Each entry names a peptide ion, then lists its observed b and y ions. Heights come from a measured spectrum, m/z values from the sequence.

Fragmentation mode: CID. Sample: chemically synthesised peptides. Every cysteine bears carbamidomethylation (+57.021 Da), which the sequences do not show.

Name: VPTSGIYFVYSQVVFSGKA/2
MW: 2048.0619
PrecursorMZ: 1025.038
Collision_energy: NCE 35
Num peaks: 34
362.203 16 y4+
385.208 3 b4+
442.230 5 b5+
509.272 44 y5+
555.314 22 b6+
608.340 23 y6+
666.353 1 y12++
707.409 16 y7+
718.377 19 b7+
747.885 6 y13++
835.467 17 y8+
865.445 31 b8+
876.454 3 y16++
922.499 54 y9+
926.978 2 y17++
964.514 48 b9+
975.504 45 y18++
980.514 7 b18++
1085.563 100 y10+
1127.577 23 b10+
1184.631 56 y11+
1214.609 2 b11+
1331.699 68 y12+
1342.668 17 b12+
1441.736 22 b13+
1494.763 81 y13+
1540.805 30 b14+
1607.847 8 y14+
1664.868 7 y15+
1687.873 11 b15+
1751.900 7 y16+
1774.905 2 b16+
1831.927 1 b17+
1852.948 7 y17+

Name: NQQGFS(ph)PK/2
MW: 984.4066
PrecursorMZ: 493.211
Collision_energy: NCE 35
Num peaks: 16
147.113 5 y1+
243.109 63 b2+
244.166 23 y2+
308.131 4 y5++
371.167 32 b3+
372.160 10 y6++
411.164 82 y3+
428.189 21 b4+
436.189 89 y7++
558.232 27 y4+
575.257 21 b5+
615.254 100 y5+
742.256 6 b6+
743.312 27 y6+
839.308 14 b7+
871.371 3 y7+

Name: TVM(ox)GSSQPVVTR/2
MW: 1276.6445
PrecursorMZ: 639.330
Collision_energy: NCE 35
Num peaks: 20
201.123 1 b2+
276.167 12 y2+
348.159 4 b3+
375.235 8 y3+
405.180 2 b4+
474.303 4 y4+
492.212 3 b5+
539.271 100 y10++
571.356 42 y5+
579.244 2 b6+
588.806 3 y11++
699.415 10 y6+
707.303 11 b7+
786.447 15 y7+
873.479 5 y8+
903.424 5 b9+
930.500 22 y9+
1002.492 8 b10+
1077.536 9 y10+
1103.540 2 b11+

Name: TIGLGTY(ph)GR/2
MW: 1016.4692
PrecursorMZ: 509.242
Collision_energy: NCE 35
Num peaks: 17
175.119 1 y1+
215.139 22 b2+
232.140 2 y2+
272.160 14 b3+
288.613 8 y4++
373.665 3 y6++
385.245 21 b4+
402.176 19 y7++
442.266 3 b5+
458.718 3 y8++
475.170 5 y3+
543.314 1 b6+
576.218 10 y4+
633.239 65 y5+
746.323 7 y6+
786.343 3 b7+
803.345 100 y7+

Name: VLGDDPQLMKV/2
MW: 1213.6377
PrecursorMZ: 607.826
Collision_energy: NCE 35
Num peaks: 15
213.160 36 b2+
377.222 3 y3+
473.239 3 y8++
490.306 12 y4+
500.235 9 b5+
501.750 9 y9++
549.287 81 b10++
558.292 11 y10++
597.288 2 b6+
715.417 1 y6+
725.346 100 b7+
969.471 3 b9+
1002.492 40 y9+
1097.566 8 b10+
1115.577 1 y10+

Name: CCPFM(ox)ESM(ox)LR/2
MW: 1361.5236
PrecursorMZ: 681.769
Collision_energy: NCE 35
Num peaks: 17
288.203 3 y2+
321.069 21 b2+
418.121 2 b3+
435.238 3 y3+
473.212 1 y7++
522.270 36 y4+
565.190 5 b4+
601.754 7 y9++
651.313 17 y5+
712.225 4 b5+
798.348 10 y6+
841.268 3 b6+
928.300 1 b7+
945.417 3 y7+
1042.470 100 y8+
1075.335 2 b8+
1188.419 3 b9+

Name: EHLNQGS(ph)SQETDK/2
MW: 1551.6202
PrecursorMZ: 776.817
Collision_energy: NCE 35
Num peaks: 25
262.140 15 y2+
267.109 19 b2+
363.187 40 y3+
380.193 21 b3+
423.661 2 b7++
437.663 3 y7++
466.174 3 y8++
492.230 35 y4+
494.236 4 b4+
587.225 21 y10++
620.289 28 y5+
622.294 29 b5+
643.767 2 y11++
646.251 13 b11++
679.316 43 b6+
703.765 44 b12++
712.296 7 y12++
874.319 14 y7+
931.340 100 y8+
933.346 15 b8+
1059.399 3 y9+
1173.442 46 y10+
1190.447 4 b10+
1286.526 31 y11+
1406.522 4 b12+

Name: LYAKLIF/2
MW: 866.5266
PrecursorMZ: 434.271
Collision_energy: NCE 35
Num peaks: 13
166.086 15 y1+
277.155 36 b2+
279.170 2 y2+
348.192 3 b3+
351.731 4 b6++
377.729 1 y6++
392.254 1 y3+
476.287 1 b4+
520.349 5 y4+
589.371 2 b5+
591.386 100 y5+
702.455 30 b6+
754.450 9 y6+